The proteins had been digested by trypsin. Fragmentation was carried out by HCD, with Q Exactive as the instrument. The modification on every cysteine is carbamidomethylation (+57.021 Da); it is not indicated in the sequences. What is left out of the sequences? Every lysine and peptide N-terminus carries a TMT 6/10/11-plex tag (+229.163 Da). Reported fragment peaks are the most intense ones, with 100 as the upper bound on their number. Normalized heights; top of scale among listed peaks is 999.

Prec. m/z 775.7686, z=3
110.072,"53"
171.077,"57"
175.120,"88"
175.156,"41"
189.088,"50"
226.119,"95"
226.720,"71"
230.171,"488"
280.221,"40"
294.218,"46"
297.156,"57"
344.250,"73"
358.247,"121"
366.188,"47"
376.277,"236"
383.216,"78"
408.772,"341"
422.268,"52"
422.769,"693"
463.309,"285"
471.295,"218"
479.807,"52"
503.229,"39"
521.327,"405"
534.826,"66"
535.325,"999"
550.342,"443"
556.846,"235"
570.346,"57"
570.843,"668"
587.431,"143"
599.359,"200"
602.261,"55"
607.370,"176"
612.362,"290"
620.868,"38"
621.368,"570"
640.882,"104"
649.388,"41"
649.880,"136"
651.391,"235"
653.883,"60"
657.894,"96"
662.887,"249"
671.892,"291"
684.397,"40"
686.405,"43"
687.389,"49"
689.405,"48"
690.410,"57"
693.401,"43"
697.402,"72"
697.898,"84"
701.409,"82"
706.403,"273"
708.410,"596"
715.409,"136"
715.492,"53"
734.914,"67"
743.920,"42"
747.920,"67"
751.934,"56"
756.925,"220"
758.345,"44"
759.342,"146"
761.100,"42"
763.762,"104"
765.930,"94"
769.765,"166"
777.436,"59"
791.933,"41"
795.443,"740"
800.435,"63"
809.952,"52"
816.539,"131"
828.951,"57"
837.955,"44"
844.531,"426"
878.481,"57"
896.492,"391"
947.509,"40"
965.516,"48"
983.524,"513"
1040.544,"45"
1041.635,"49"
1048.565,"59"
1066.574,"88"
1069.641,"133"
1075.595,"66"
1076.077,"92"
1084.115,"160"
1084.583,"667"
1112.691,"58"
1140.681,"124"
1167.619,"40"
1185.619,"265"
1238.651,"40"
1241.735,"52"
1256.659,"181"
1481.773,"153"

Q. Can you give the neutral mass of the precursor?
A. 2324.284 Da, obtained as 3 × (m/z − 1.00728).

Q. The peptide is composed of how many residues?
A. Residues: 16.

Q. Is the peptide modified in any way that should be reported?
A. No modifications to list.

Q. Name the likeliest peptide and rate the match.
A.
1. KQEPQATTSTSGTSSK [90%]

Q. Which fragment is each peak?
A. y1 376.277; y2 463.309; y3 550.342; y4 651.391; y5 708.410; y6 795.443; y7 896.492; y8 983.524; y10 1185.619; y11 1256.659; y13 1481.773; b1 587.431; b1^2 294.218; b2 715.492; b2^2 358.247; b3 844.531; b3^2 422.769; b4^2 471.295; b5 1069.641; b5^2 535.325; b6 1140.681; b6^2 570.843; b7 1241.735; b7^2 621.368; b8^2 671.892; b9^2 715.409; b10^2 765.930; b12^2 837.955; y6-H2O 777.436; y7-H2O 878.481; y8-H2O 965.516; y10-H2O 1167.619; y11-H2O 1238.651; b7-H2O^2 612.362; b8-H2O^2 662.887; b9-H2O^2 706.403; b10-H2O^2 756.925; b11-H2O^2 800.435; b12-H2O^2 828.951; a3 816.539; a5 1041.635; a6 1112.691; parent-H2O^3 769.765; int TS-H2O 171.077; int TS 189.088; int PQ 226.119; int PQA 297.156; intact tag 230.171

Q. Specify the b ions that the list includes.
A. b1, b2, b3, b4, b5, b6, b7, b8, b9, b10 and b12.

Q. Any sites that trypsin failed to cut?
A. 1 left uncut: after K1.

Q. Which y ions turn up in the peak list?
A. y1, y2, y3, y4, y5, y6, y7, y8, y10, y11 and y13.

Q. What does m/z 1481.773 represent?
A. The ion y13 gives the peak at m/z 1481.773; it corresponds to the last 13 residues (PQATTSTSGTSSK), charge 1+.